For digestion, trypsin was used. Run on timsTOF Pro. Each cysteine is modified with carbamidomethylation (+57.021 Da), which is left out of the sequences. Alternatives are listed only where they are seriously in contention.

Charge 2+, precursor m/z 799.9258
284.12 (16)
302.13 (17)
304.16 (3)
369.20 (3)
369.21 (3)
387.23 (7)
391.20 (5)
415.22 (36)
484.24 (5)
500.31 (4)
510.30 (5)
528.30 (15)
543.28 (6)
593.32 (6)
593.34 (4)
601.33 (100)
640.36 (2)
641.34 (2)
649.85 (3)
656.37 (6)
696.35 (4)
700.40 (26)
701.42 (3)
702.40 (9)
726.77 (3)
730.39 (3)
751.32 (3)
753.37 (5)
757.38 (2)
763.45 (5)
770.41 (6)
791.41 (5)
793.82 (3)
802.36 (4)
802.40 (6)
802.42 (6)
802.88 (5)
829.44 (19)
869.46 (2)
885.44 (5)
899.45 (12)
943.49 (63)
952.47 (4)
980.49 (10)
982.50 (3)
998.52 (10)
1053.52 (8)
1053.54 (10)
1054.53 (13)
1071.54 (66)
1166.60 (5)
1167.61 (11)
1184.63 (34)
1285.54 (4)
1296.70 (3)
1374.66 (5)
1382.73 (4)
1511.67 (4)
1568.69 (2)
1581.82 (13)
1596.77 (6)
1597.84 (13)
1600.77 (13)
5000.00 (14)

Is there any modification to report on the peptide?
No reportable modification.

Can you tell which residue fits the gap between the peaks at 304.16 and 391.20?
Here the gap is 87.04, a match for serine (S) with its residue mass of 87.03.

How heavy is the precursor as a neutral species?
It is 1597.837 Da, since (m/z − 1.00728) × 2 gives that value.

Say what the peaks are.
y2 +ER 304.16 | y3 +S 391.20 | y5 +PL 601.33 | y6 +V 700.40 | y7 +E 829.44 | y8 +N 943.49 | y9 +Q 1071.54 | y10 +I 1184.63 | b3 +ATE 302.13 | b4 +I 415.22 | b5 +I 528.30 | b6 +Q 656.37 | b7 +N 770.41 | b8 +E 899.45 | b9 +V 998.52 | y9-H2O 1053.54 | y9-NH3 1054.53 | y10-NH3 1167.61 | y11-H2O++ 640.36 | b3-H2O 284.12 | b5-H2O 510.30 | b7-NH3 753.37 | a4 387.23 | a5 500.31 | precursor-NH3++ 791.41

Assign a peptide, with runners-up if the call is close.
1. ATEIIQNEVPLSER [0.99]

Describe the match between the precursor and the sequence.
The deviation from the calculated m/z of 799.9229 is +3.7 ppm.

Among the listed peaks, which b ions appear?
b3, b4, b5, b6, b7, b8 and b9.

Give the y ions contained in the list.
y2, y3, y5, y6, y7, y8, y9 and y10.